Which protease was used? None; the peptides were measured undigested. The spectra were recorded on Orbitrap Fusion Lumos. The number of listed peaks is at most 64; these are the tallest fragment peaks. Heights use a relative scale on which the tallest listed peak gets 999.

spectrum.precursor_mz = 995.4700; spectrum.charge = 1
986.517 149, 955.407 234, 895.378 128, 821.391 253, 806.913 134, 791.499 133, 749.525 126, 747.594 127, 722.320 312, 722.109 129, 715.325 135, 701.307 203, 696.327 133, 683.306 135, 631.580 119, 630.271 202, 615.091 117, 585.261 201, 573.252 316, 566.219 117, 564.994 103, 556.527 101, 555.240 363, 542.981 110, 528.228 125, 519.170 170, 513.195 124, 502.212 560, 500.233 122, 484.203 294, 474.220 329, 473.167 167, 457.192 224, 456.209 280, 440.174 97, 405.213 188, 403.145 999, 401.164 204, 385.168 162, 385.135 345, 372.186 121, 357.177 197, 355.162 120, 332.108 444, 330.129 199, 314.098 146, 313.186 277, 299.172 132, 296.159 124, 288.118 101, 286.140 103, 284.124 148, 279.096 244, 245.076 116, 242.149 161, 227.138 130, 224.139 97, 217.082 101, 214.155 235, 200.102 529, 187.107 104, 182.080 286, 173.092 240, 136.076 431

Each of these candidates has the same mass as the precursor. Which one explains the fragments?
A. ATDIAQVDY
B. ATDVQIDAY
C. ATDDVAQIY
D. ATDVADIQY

C, namely ATDDVAQIY. Number of matched b and y ions: 3 for A, 3 for B, 7 for C and 4 for D.

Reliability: high, 99%
Matched peaks: 136.076: immonium Y, 173.092: b2, 182.080: y1, 286.140: internal DVA, 288.118: b3, 299.172: internal VAQ, 313.186: internal AQI, 314.098: internal TDD-H2O, 330.129: internal DDV, 332.108: internal TDD, 385.135: b4-H2O, 401.164: internal DDVA, 403.145: b4, 405.213: y3-H2O, 474.220: a5, 484.203: b5-H2O, 502.212: b5, 555.240: b6-H2O, 573.252: b6, 701.307: b7